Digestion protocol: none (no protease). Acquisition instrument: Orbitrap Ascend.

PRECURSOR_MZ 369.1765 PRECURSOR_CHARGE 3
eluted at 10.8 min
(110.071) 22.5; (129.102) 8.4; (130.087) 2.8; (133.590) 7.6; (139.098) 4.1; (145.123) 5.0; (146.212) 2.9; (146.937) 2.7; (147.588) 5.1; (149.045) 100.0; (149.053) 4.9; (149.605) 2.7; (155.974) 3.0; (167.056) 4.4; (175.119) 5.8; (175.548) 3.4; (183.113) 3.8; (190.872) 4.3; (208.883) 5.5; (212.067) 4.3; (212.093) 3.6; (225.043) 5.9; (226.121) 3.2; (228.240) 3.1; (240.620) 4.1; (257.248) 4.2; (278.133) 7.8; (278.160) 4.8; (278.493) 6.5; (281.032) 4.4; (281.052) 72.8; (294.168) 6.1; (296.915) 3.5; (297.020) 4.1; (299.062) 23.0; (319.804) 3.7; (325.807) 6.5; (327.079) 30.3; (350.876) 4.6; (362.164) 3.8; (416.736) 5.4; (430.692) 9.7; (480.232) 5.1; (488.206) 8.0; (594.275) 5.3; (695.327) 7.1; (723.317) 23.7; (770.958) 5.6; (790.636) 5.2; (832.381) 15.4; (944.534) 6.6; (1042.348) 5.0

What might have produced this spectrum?
RHGENEHNL
Estimated confidence: very strong, 99%

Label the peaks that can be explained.
723.317 b6 | 110.071 H immonium | 430.692 b7 2+ | 695.327 a6 | 294.168 b2 | 594.275 b5 | 480.232 b4 | 147.588 b2 2+ | 240.620 b4 2+ | 362.164 b6 2+

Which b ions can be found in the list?
b2, b4, b5, b6 and b7.